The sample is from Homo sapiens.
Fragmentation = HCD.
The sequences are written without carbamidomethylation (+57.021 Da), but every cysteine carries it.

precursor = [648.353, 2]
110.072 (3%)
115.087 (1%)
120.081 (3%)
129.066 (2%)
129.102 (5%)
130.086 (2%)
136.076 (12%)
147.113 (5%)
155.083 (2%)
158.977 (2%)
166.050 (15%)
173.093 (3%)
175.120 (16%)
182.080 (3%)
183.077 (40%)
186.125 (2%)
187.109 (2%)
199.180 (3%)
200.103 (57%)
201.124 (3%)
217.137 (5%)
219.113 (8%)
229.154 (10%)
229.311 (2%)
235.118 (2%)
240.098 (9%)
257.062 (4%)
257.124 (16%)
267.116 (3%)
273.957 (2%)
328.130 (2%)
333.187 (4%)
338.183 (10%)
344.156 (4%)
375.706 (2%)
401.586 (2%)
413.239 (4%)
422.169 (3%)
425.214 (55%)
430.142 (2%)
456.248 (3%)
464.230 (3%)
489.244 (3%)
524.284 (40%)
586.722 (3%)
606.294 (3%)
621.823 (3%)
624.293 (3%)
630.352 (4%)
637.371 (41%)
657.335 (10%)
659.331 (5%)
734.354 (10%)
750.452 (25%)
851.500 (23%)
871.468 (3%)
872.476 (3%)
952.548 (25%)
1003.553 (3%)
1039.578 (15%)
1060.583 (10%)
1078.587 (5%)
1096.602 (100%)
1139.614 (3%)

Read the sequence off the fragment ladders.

The precursor is at m/z 648.353, its charge is 2+, and its neutral mass is 1294.691 Da.

y series from the C-terminal end, starting value H2O + H+ (19.018):
y1 175.120: +156.102 = R
y2 338.183: +163.063 = Y
y3 425.214: +87.031 = S
y4 524.284: +99.070 = V
y5 637.371: +113.087 = L/I
y6 750.452: +113.081 = L/I
y7 851.500: +101.048 = T
y8 952.548: +101.048 = T
y9 1039.578: +87.030 = S
y10 1096.602: +57.024 = G
The whole peptide (MH+) lies 199.10 above the last y ion, matching a gap consistent with A + Q

b ladder, starting at 1.007 for a proton, read from the N-terminus:
b2 200.103: +199.096 = a gap consistent with A + Q
b3 257.124: +57.021 = G
b4 344.156: +87.032 = S
b 659.331: +315.175 = a gap of unknown composition

The steps fix [gap 199.096]GSTTLLVSYR, where a mass stands for residues that they leave open. L = Leu or Ile.

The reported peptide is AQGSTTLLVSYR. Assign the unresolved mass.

AQ accounts for the 199.096 gap (calc. 199.096).
Its calculated mass is 1294.688 Da, and the precursor gives 1294.691.

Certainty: firm
Fragment matches:
imm. Y 136.076
y1 175.120
b2-17 183.077
internal-VS 187.109
b2 200.103
b3-17 240.098
b3 257.124
y2 338.183
b4 344.156
y3 425.214
y4 524.284
y5 637.371
b7 659.331
y6 750.452
y7 851.500
y8 952.548
y9 1039.578
y10-18 1078.587
y10 1096.602